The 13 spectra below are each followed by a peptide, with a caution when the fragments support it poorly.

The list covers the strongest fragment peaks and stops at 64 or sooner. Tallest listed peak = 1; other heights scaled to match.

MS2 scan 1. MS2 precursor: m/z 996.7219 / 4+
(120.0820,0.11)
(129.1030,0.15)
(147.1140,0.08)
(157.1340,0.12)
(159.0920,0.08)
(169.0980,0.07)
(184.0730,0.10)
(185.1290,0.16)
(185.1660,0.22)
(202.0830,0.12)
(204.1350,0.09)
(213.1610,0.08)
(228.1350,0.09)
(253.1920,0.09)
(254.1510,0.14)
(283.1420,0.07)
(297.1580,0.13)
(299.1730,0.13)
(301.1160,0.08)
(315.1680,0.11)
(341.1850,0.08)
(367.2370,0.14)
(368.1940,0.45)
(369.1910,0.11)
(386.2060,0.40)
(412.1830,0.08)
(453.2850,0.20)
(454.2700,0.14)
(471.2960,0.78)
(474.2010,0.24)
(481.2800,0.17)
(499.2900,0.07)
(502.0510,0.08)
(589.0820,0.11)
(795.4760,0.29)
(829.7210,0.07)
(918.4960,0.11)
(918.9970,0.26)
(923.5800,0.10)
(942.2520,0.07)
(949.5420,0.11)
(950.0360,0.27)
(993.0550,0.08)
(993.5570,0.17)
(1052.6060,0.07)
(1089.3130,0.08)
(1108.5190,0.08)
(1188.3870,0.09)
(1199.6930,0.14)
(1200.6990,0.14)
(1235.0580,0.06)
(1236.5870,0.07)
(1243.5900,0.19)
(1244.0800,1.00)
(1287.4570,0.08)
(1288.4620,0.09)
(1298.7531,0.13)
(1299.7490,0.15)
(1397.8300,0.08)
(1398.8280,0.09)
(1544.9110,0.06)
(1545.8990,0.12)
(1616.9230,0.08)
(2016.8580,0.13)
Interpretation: VIDGQFPDENDLDKYDGFVISGSPHDAFGDADWIVK with an M+2 precursor [weak]
Peak identities: 185.1660 a2 | 129.1030 y1-H2O | 120.0820 immonium F | 213.1610 b2 | 1108.5190 y21-NH3 2+ | 159.0920 immonium W | 147.1140 y1 | 1236.5870 y11

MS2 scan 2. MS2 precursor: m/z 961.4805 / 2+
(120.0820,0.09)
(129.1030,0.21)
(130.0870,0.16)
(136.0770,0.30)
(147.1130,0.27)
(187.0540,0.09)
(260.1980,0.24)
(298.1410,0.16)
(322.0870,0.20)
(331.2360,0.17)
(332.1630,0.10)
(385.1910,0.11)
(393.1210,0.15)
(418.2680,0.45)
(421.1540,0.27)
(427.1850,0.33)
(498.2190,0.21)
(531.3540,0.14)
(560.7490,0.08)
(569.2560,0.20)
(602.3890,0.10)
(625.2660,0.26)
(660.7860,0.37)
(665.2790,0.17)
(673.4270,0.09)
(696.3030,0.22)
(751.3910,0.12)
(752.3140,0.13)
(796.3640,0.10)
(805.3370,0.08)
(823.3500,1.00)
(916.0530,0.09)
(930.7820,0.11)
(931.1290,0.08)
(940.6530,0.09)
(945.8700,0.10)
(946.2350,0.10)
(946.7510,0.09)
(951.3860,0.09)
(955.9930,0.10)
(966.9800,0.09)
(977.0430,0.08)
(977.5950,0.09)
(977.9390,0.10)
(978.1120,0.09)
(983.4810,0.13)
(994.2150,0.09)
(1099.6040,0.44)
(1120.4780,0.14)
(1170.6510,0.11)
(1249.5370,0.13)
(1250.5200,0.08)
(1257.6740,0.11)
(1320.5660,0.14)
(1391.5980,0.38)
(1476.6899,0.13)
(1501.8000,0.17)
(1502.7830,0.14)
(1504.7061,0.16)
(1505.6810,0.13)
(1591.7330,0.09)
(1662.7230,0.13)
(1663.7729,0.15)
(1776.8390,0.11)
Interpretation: unknown

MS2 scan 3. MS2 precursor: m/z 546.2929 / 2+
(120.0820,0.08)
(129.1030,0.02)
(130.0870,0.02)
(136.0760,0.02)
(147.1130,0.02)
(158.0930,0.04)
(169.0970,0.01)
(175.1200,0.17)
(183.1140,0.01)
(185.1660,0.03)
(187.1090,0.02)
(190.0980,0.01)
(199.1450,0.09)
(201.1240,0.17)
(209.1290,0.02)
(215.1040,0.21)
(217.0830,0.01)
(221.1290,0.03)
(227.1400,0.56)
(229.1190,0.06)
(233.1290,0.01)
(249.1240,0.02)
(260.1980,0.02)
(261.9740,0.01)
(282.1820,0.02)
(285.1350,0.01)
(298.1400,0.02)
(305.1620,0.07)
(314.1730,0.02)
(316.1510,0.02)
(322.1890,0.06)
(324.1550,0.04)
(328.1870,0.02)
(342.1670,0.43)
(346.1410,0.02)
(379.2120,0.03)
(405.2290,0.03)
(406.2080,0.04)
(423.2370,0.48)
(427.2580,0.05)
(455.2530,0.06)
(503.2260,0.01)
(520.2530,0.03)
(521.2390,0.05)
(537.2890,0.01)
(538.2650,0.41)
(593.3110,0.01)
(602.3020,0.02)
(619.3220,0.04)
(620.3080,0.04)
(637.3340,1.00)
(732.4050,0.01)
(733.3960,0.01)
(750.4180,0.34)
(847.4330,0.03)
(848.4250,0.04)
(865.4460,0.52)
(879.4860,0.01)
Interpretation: (+27.99)-VVDIVDTFR [strong]
Peak identities: 637.3340 y5 | 227.1400 b2 | 865.4460 y7 | 423.2370 y3 | 342.1670 b3 | 538.2650 y4 | 750.4180 y6 | 215.1040 int VD | 175.1200 y1 | 201.1240 int DI-CO | 199.1450 a2 | 120.0820 immonium F | 305.1620 y2-NH3 | 229.1190 int DI | 322.1890 y2 | 455.2530 b4 | 427.2580 a4 | 521.2390 y4-NH3 | 620.3080 y5-NH3 | 619.3220 y5-H2O | 158.0930 y1-NH3 | 406.2080 y3-NH3 | 324.1550 b3-H2O | 848.4250 y7-NH3 | 847.4330 y7-H2O | 221.1290 int TF-CO | 520.2530 y4-H2O | 405.2290 y3-H2O | 328.1870 int VDI | 249.1240 int TF | 314.1730 a3 | 316.1510 int VDT | 209.1290 b2-H2O | 298.1400 int VDT-H2O | 187.1090 int VD-CO | 537.2890 p-H2O 2+ | 217.0830 int DT | 732.4050 y6-H2O | 733.3960 y6-NH3

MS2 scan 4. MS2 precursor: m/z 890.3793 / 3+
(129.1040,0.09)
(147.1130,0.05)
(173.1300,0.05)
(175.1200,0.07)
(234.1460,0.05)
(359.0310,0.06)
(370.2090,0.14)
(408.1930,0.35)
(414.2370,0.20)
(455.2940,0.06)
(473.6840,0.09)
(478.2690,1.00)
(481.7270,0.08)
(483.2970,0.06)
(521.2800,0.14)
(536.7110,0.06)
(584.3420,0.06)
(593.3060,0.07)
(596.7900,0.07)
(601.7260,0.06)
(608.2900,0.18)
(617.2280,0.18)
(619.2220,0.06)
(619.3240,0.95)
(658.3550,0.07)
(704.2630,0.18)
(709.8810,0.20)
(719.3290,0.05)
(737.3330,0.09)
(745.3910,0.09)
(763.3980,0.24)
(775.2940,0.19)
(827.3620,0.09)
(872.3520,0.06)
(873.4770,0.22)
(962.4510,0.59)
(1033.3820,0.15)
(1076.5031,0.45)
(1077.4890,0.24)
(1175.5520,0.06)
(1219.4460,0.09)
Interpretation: M(+15.99)TD(-18.01)AEASANGSGESSTVNPQEGTSSEK [very weak]; M(+15.99)TDAE(-18.01)ASANGSGESSTVNPQEGTSSEK [very weak]; M(+15.99)T(-18.01)DAEASANGSGESSTVNPQEGTSSEK [very weak]
Positional isomers that this scan does not fully resolve.
Peak identities (top candidate): 962.4510 y9 | 1076.5031 y10 | 775.2940 b8 | 617.2280 b6 | 608.2900 y6 | 704.2630 b7 | 1033.3820 b11 | 1219.4460 b13 | 129.1040 y1-H2O | 737.3330 y7 | 481.7270 y9 2+ | 1175.5520 y11 | 719.3290 y7-H2O | 147.1130 y1

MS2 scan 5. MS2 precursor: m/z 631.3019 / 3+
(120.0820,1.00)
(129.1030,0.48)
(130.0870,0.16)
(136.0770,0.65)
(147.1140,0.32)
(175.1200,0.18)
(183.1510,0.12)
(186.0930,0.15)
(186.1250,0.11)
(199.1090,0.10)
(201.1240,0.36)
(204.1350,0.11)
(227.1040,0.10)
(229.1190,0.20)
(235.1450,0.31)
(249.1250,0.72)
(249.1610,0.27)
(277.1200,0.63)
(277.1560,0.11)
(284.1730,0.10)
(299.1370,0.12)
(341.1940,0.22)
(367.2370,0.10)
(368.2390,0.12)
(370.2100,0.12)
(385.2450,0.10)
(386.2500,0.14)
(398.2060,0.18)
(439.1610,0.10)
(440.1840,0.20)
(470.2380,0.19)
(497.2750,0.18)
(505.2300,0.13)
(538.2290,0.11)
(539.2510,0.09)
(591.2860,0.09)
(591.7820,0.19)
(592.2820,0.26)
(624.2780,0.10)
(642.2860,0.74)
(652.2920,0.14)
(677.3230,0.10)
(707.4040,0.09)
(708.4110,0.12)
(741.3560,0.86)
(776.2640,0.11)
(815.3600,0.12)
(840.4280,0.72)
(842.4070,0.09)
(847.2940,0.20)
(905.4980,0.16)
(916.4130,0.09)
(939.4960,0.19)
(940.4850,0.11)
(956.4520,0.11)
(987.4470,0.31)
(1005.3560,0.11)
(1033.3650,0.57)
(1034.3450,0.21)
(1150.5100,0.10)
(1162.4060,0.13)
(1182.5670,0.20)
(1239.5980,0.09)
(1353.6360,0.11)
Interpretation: FEYVNGS(+27.99)QVVVGDEHGK [strong]
Peak identities: 120.0820 immonium F | 741.3560 y7 | 642.2860 y6 | 249.1250 a2 | 840.4280 y8 | 136.0770 immonium Y | 277.1200 b2 | 129.1030 y1-H2O | 147.1140 y1 | 341.1940 y3 | 1182.5670 y11 | 440.1840 b3 | 470.2380 y4 | 939.4960 y9 | 130.0870 y1-NH3 | 204.1350 y2 | 1353.6360 y13 | 186.1250 y2-H2O | 677.3230 y13 2+ | 624.2780 y6-H2O | 227.1040 y4-NH3 2+ | 439.1610 int GDEH | 539.2510 b4 | 1239.5980 y12

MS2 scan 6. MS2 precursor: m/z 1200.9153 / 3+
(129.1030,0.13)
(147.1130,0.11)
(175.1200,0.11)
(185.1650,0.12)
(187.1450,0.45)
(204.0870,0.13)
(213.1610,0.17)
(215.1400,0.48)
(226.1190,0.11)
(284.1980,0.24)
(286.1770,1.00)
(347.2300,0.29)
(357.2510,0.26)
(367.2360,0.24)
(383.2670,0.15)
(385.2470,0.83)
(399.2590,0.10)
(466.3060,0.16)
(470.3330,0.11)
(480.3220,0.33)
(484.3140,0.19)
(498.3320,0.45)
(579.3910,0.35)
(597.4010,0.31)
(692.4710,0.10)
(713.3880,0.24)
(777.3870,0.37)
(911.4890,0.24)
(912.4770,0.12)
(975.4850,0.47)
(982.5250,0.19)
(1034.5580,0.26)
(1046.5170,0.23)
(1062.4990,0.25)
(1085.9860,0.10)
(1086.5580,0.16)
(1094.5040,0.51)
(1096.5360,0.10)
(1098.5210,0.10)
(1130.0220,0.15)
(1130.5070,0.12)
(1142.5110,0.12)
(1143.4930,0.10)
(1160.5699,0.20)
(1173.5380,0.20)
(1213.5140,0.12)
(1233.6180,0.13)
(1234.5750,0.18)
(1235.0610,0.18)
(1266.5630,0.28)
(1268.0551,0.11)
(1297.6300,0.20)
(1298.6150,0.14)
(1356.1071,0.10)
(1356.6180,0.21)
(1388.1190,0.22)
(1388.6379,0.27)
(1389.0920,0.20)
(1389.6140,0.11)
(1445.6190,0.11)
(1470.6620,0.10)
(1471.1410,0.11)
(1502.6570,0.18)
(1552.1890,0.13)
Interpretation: TIAVIVLDGWGESAPDQYNC(+57.02)IHNAPTPAM(+15.99)DSLK with an M+1 precursor [very strong]
Peak identities: 286.1770 b3 | 385.2470 b4 | 1094.5040 y19 2+ | 215.1400 b2 | 975.4850 y9 | 498.3320 b5 | 187.1450 a2 | 777.3870 y7 | 579.3910 b6-H2O | 480.3220 b5-H2O | 597.4010 b6 | 347.2300 y3 | 1266.5630 y23 2+ | 357.2510 a4 | 1062.4990 y19-CH4SO 2+ | 284.1980 int IAV | 367.2360 b4-H2O | 713.3880 y7-CH4SO | 911.4890 y9-CH4SO | 1046.5170 y10 | 1388.1190 y25 2+ | 1160.5699 y11 | 1173.5380 y21 2+ | 1297.6300 y12 | 982.5250 y10-CH4SO | 1234.5750 y23-CH4SO 2+ | 213.1610 int VI | 1130.0220 y20 2+ | 383.2670 int AVIV | 129.1030 y1-H2O | 185.1650 int VI-CO | 470.3330 a5 | 147.1130 y1 | 1445.6190 y26 2+ | 1085.9860 y19-NH3 2+ | 692.4710 b7-H2O

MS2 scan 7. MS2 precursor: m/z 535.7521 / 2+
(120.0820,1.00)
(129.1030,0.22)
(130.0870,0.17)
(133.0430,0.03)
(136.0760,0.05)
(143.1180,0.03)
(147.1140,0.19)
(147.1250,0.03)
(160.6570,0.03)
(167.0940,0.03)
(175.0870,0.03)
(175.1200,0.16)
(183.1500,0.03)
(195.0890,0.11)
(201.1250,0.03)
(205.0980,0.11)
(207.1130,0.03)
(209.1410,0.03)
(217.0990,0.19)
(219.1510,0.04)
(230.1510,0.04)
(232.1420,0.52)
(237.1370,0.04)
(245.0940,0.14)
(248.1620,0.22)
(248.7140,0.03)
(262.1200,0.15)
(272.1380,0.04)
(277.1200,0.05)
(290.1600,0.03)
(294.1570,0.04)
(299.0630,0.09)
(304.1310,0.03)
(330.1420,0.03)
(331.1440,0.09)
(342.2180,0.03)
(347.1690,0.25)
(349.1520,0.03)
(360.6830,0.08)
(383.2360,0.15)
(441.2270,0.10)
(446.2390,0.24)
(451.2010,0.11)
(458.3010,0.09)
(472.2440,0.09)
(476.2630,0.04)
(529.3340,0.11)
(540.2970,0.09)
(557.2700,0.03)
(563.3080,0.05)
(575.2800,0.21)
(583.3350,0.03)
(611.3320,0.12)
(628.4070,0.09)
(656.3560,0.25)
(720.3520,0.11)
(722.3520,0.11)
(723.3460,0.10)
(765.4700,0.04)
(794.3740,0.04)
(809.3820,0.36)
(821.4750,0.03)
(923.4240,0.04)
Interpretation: FNSFEVN(+0.98)GR [very strong]
Peak identities: 120.0820 immonium F | 232.1420 y2 | 809.3820 y7 | 347.1690 y3 | 446.2390 y4 | 575.2800 y5 | 175.1200 y1 | 262.1200 b2 | 245.0940 b2-NH3 | 722.3520 y6 | 331.1440 b3-H2O | 277.1200 int FE | 923.4240 y8 | 349.1520 b3 | 557.2700 y5-H2O | 330.1420 y3-NH3

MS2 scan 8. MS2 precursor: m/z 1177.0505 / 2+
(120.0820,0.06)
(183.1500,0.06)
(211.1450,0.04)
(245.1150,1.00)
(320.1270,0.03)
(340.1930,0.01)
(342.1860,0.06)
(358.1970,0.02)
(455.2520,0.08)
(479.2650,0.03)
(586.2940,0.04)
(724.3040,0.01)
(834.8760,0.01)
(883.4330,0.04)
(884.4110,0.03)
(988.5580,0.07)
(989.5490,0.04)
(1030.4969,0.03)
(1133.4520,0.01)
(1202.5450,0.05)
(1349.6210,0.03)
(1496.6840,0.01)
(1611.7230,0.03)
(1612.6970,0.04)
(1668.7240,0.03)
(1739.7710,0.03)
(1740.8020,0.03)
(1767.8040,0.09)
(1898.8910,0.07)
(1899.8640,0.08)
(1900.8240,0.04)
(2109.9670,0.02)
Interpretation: LVHEPSGYFGDFFDGVMPLPE [very strong]
Peak identities: 245.1150 y2 | 1767.8040 b16 | 455.2520 y4 | 120.0820 immonium F | 183.1500 int PL-CO | 342.1860 int MPL | 1202.5450 b11 | 586.2940 y5 | 883.4330 b8 | 211.1450 int PL | 1611.7230 b14 | 1668.7240 b15 | 1030.4969 b9 | 1349.6210 b12 | 479.2650 b4 | 884.4110 b16 2+ | 320.1270 int FGD | 358.1970 y3 | 1496.6840 b13 | 834.8760 b15 2+ | 340.1930 y3-H2O

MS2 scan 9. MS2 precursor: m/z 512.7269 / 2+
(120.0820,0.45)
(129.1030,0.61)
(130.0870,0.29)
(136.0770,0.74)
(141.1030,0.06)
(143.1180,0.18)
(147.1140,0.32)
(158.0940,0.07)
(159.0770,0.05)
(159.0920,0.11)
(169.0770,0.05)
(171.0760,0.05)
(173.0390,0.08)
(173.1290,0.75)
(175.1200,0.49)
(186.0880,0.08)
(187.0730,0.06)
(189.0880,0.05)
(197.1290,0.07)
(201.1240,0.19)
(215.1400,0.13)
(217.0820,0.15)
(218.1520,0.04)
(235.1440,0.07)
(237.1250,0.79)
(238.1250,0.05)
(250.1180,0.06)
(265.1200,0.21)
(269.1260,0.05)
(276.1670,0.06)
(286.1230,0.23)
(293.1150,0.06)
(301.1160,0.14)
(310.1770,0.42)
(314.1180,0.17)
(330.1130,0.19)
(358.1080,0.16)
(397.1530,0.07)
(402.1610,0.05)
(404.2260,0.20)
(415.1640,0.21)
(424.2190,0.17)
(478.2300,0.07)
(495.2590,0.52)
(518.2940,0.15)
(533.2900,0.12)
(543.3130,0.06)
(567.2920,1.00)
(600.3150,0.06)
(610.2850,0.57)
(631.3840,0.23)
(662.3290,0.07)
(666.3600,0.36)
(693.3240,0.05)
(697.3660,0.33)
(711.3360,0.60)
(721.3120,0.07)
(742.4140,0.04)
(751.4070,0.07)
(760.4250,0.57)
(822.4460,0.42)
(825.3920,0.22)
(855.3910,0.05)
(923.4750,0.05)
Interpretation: C(+39.99)GLTDANYK [moderate]
Peak identities: 136.0770 immonium Y | 129.1030 y1-H2O | 711.3360 y6 | 610.2850 y5 | 495.2590 y4 | 310.1770 y2 | 147.1140 y1 | 130.0870 y1-NH3 | 286.1230 a3 | 415.1640 b4 | 424.2190 y3 | 314.1180 b3 | 301.1160 int DAN | 173.0390 a2 | 478.2300 y4-NH3 | 397.1530 b4-H2O | 693.3240 y6-H2O | 402.1610 int TDAN

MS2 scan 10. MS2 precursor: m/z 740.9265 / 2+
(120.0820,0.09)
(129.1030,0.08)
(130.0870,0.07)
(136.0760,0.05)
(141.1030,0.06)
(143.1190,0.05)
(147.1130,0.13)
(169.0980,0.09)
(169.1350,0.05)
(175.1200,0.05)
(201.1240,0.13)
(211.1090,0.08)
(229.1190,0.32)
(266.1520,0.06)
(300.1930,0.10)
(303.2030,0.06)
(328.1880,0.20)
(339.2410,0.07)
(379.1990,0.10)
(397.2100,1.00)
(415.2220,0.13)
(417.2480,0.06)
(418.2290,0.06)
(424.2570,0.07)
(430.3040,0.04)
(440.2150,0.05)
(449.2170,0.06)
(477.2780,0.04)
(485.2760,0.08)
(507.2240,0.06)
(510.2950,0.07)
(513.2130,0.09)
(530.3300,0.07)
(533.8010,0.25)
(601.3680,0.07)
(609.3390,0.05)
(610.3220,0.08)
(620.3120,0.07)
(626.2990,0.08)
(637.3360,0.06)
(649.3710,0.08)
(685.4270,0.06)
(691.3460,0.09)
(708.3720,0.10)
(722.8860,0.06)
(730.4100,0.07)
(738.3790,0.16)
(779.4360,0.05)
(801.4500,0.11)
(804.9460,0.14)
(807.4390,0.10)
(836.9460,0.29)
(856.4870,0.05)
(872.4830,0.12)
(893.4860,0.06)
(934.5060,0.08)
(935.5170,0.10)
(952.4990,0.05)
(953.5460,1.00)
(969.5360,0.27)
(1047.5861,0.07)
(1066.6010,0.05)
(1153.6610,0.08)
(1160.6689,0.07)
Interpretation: (+27.99)-TVVSIPNGPSALAVK [moderate]; T(+27.99)VVSIPNGPSALAVK [very weak]
Positional isomers that this scan does not fully resolve.
Peak identities (top candidate): 953.5460 y10 | 397.2100 b4-H2O | 229.1190 b2 | 328.1880 b3 | 201.1240 a2 | 147.1130 y1 | 415.2220 b4 | 300.1930 a3 | 1153.6610 y12 | 129.1030 y1-H2O | 211.1090 b2-H2O | 510.2950 b5-H2O | 130.0870 y1-NH3 | 685.4270 y7 | 856.4870 y9 | 477.2780 y10 2+ | 430.3040 y4

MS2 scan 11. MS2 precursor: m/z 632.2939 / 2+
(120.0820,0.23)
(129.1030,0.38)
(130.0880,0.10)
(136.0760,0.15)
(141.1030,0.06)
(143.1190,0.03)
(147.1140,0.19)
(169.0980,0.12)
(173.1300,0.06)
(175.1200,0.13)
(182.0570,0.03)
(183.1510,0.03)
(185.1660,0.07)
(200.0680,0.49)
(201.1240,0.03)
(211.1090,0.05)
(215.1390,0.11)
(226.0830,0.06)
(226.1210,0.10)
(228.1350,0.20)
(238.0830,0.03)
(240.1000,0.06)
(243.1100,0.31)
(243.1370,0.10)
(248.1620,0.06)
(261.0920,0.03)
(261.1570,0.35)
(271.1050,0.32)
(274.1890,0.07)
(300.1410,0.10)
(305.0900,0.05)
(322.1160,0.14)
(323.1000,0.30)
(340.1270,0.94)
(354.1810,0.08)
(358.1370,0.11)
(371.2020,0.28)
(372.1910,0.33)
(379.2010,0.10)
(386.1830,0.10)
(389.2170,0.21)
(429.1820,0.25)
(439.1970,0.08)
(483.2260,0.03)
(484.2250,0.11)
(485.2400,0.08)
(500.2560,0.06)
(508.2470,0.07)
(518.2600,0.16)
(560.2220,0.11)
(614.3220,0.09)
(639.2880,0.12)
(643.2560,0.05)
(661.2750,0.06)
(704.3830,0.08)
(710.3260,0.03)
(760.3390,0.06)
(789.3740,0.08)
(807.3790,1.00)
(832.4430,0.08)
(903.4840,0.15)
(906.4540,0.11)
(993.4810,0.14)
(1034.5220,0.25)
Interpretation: (+27.99)-GNASVPAMEMTK [strong]
Peak identities: 807.3790 y7 | 340.1270 b4-H2O | 200.0680 b2 | 129.1030 y1-H2O | 372.1910 int NASV | 271.1050 b3 | 243.1100 a3 | 429.1820 int PAME | 147.1140 y1 | 993.4810 y9 | 169.0980 int PA | 639.2880 y5 | 358.1370 b4 | 906.4540 y8 | 560.2220 int PAMEM | 379.2010 y3 | 130.0880 y1-NH3 | 300.1410 int PAM | 439.1970 b5-H2O | 789.3740 y7-H2O | 508.2470 y4 | 248.1620 y2 | 141.1030 int PA-CO | 661.2750 int PAMEMT | 182.0570 b2-H2O | 710.3260 y6 | 261.0920 int ME

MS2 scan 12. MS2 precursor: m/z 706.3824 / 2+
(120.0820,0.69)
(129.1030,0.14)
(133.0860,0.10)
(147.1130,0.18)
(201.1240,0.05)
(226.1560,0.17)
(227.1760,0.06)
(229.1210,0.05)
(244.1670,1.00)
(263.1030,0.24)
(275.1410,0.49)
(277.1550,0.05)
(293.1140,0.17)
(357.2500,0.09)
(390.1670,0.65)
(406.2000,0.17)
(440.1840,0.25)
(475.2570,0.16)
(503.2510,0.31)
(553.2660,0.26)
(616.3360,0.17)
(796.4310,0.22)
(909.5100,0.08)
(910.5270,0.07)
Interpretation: (+27.99)-VFDIIYEFIPK [strong]
Peak identities: 244.1670 y2 | 120.0820 immonium F | 390.1670 b3 | 275.1410 b2 | 503.2510 b4 | 553.2660 int IYEF | 440.1840 int YEF | 263.1030 int FD | 796.4310 y6 | 147.1130 y1 | 616.3360 b5 | 226.1560 y2-H2O | 406.2000 int IYE | 293.1140 int YE | 475.2570 a4 | 129.1030 y1-H2O | 357.2500 y3 | 909.5100 y7 | 227.1760 int II | 229.1210 int DI | 277.1550 int IY | 201.1240 int DI-CO

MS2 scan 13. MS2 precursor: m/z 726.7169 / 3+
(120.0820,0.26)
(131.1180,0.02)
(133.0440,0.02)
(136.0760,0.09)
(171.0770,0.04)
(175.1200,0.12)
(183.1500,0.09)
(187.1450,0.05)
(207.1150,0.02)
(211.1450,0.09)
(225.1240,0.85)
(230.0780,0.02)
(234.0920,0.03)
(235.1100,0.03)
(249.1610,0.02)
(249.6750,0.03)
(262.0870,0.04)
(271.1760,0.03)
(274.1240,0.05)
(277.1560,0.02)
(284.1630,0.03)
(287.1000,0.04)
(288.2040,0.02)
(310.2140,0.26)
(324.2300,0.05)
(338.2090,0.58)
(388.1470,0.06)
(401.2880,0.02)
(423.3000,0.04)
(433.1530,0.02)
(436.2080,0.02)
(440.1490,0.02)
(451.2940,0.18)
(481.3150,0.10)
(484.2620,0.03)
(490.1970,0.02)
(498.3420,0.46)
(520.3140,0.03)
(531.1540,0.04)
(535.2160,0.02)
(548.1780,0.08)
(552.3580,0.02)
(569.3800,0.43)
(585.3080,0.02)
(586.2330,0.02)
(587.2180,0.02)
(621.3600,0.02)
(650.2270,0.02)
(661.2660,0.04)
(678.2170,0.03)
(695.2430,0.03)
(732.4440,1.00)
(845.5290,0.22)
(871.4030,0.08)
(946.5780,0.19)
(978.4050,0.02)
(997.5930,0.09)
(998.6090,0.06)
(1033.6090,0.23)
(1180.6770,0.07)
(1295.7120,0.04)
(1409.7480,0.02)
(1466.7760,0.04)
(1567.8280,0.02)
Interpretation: (+27.99)-VPIIC(+57.02)TGNDFSTLYAPLIR [strong]
Peak identities: 732.4440 y6 | 225.1240 b2 | 338.2090 b3 | 498.3420 y4 | 569.3800 y5 | 310.2140 a3 | 120.0820 immonium F | 1033.6090 y9 | 845.5290 y7 | 946.5780 y8 | 451.2940 b4 | 175.1200 y1 | 481.3150 y4-NH3 | 136.0760 immonium Y | 183.1500 int PI-CO | 211.1450 int PI | 1180.6770 y10 | 388.1470 int TGND | 324.2300 int PII | 274.1240 int IC(+57.02) | 1466.7760 y13 | 287.1000 int GND | 262.0870 int C(+57.02)T | 423.3000 a4 | 1295.7120 y11 | 249.6750 y4 2+ | 234.0920 int C(+57.02)T-CO | 235.1100 int FS | 484.2620 int PIIC(+57.02) | 271.1760 y2-NH3 | 133.0440 immonium C(cam) | 1567.8280 y14 | 207.1150 b2-H2O | 401.2880 y3 | 288.2040 y2 | 249.1610 int LY-CO | 552.3580 y5-NH3 | 433.1530 int C(+57.02)TGN | 230.0780 int ND | 1409.7480 y12 | 585.3080 int PIIC(+57.02)T | 277.1560 int LY

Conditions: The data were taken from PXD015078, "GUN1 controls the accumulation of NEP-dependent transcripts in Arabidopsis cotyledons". The sample under study is from Arabidopsis thaliana. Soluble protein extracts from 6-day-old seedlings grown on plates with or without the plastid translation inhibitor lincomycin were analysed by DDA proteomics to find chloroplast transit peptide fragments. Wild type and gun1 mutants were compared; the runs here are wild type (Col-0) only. Protein digestion was performed with trypsin. Instrument used: Q Exactive.